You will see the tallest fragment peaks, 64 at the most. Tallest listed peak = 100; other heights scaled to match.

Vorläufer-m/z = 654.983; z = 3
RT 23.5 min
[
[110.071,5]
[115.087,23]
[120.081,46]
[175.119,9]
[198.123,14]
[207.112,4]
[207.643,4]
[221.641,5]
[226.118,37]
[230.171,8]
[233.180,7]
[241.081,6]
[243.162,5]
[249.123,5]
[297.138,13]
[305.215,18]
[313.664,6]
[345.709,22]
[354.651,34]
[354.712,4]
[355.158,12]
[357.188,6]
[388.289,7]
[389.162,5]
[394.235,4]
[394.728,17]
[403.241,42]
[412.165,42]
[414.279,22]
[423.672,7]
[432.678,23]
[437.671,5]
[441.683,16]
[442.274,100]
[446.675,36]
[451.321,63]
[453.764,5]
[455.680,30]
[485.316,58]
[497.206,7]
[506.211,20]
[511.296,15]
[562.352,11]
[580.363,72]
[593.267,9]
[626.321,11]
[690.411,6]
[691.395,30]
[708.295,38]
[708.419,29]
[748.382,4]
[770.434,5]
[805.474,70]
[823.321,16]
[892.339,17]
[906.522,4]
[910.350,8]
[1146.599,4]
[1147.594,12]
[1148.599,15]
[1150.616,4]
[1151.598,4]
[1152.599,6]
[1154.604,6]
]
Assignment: [+304.2071]-HC[+47.9847]DDSFTPQEK[+304.2071] - high
Molecular formula: C70[13C]14H129N17[15N]4O30S
Cleavages seen: 10 of 10
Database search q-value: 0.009
Residues whose order the peaks leave open: none
Ion assignments: b1 = 442.27 | y2 = 580.36 | y4 = 805.47 | y1 = 451.32 | imm. F = 120.08 | y4²⁺ = 403.24 | b4²⁺ = 412.17 | b3 = 708.30 | internal PQ = 226.12 | b5-H2O²⁺ = 446.68 | b3²⁺ = 354.65 | b5²⁺ = 455.68 | y3-NH3 = 691.40 | y3 = 708.42 | a1 = 414.28 | y3-H2O²⁺ = 345.71 | cleaved tag = 305.22 | y4-NH3²⁺ = 394.73 | b5-H2O = 892.34 | b4 = 823.32 | internal PQ-CO = 198.12 | b2²⁺ = 297.14 | internal PQE = 355.16 | y2-H2O = 562.35 | b2 = 593.27 | b5 = 910.35 | y3-H2O = 690.41 | y5²⁺ = 453.76 | imm. H = 110.07 | b1²⁺ = 221.64 | internal FT = 249.12 | y3²⁺ = 354.71 | y5 = 906.52 | y4-H2O²⁺ = 394.24

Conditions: The specimen is from Homo sapiens. The sample: material: cells. Digestion protease: trypsin. Fragment ions were generated by HCD.